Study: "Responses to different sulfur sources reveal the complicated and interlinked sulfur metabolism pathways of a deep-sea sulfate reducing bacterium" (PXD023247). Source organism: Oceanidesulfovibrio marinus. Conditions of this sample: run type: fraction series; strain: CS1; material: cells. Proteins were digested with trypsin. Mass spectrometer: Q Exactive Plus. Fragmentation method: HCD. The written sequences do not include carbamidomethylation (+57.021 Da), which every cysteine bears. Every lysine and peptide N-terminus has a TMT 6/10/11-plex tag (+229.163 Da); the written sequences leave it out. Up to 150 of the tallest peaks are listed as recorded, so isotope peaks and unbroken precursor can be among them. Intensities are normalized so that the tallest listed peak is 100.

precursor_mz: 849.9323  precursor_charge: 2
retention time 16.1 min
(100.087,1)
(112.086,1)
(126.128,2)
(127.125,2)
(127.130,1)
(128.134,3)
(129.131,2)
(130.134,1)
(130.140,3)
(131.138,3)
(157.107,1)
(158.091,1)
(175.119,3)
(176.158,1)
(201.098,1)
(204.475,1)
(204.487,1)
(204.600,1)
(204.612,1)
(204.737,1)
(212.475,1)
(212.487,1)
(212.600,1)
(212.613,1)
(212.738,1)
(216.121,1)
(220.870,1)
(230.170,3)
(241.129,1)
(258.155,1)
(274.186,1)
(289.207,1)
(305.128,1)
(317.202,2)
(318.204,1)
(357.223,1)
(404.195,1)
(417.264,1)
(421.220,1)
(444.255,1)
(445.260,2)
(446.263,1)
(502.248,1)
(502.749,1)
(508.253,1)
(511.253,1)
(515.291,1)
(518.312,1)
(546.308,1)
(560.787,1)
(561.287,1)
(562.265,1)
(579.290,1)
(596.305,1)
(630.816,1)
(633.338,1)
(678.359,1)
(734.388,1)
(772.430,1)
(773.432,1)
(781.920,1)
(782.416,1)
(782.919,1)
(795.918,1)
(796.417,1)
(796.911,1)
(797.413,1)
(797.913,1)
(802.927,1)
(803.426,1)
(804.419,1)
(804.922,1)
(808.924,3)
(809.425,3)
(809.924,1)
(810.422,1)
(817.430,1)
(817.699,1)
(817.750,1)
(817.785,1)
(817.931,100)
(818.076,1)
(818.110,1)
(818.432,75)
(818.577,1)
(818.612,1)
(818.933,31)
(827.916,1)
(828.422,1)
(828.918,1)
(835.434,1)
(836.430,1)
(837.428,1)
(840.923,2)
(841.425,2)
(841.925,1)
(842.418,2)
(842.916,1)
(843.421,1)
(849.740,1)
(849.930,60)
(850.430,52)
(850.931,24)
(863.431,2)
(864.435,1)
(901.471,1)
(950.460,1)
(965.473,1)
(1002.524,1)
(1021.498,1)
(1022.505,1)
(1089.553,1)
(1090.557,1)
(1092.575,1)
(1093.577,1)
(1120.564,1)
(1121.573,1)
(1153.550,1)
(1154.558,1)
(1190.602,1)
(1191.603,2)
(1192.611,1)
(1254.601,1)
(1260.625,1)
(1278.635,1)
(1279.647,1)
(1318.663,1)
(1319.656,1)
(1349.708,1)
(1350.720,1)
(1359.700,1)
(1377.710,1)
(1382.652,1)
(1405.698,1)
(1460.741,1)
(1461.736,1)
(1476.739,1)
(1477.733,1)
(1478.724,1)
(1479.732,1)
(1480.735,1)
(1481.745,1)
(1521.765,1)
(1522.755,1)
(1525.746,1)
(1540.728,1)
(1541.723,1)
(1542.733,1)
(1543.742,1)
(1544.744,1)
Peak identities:
- 175.119: y1
- 421.220: y3
- 508.253: y4
- 579.290: y5
- 678.359: y6
- 836.430: y8
- 965.473: y9
- 1153.550: y11
- 1254.601: y12
- 1382.652: y13
- 317.202: b1
- 445.260: b2
- 546.308: b3
- 633.338: b4
- 734.388: b5
- 863.431: b6
- 950.460: b7
- 1021.498: b8
- 1120.564: b9
- 1191.603: b10
- 1278.635: b11
- 1377.710: b12
- 157.107: y1-H2O
- 158.091: y1-NH3
- 258.155: y2-CH4SO
- 305.128: y2-NH3
- 357.223: y3-CH4SO
- 404.195: y3-NH3
- 444.255: y4-CH4SO
- 515.291: y5-CH4SO
- 562.265: y5-NH3
- 772.430: y8-CH4SO
- 901.471: y9-CH4SO
- 1002.524: y10-CH4SO
- 1089.553: y11-CH4SO
- 1190.602: y12-CH4SO
- 1318.663: y13-CH4SO
- 1260.625: b11-H2O
- 1359.700: b12-H2O
- 1460.741: b13-CH4SO
- 289.207: a1
- 417.264: a2
- 518.312: a3
- 835.434: a6
- 1092.575: a9
- 1349.708: a12
- 817.931: precursor-CH4SO²⁺
- 840.923: precursor-H2O²⁺
- 849.930: precursor²⁺
- 112.086: immonium R-NH3
- 230.170: cleaved tag
- 126.128: tag reporter
- 127.125: tag reporter
- 127.130: tag reporter
- 128.134: tag reporter
- 129.131: tag reporter
- 130.134: tag reporter
- 130.140: tag reporter
- 131.138: tag reporter
- 318.204: b1 iso1
- 446.263: b2 iso1
- 773.432: y8-CH4SO iso1
- 818.432: precursor-CH4SO²⁺ iso1
- 818.933: precursor-CH4SO²⁺ iso2
- 837.428: y8 iso1
- 841.425: precursor-H2O²⁺ iso1
- 841.925: precursor-H2O²⁺ iso2
- 850.430: precursor²⁺ iso1
- 850.931: precursor²⁺ iso2
- 864.435: b6 iso1
- 1022.505: b8 iso1
- 1090.557: y11-CH4SO iso1
- 1093.577: a9 iso1
- 1121.573: b9 iso1
- 1154.558: y11 iso1
- 1192.611: b10 iso1
- 1279.647: b11 iso1
- 1319.656: y13-CH4SO iso1
- 1350.720: a12 iso1
- 1461.736: b13-CH4SO iso1
Peptide: SQTSTESAVASVM[Oxidation]R
ID confidence: 90%
Calculated mass: 1697.8457 Da
Error: +2.6 ppm
Explained intensity: 89%
Protein match: Chemotaxis protein (DQK91_12130, A0A6P1ZGZ8)
Position in protein: 361-374
Precursor neutral mass: 1697.850 Da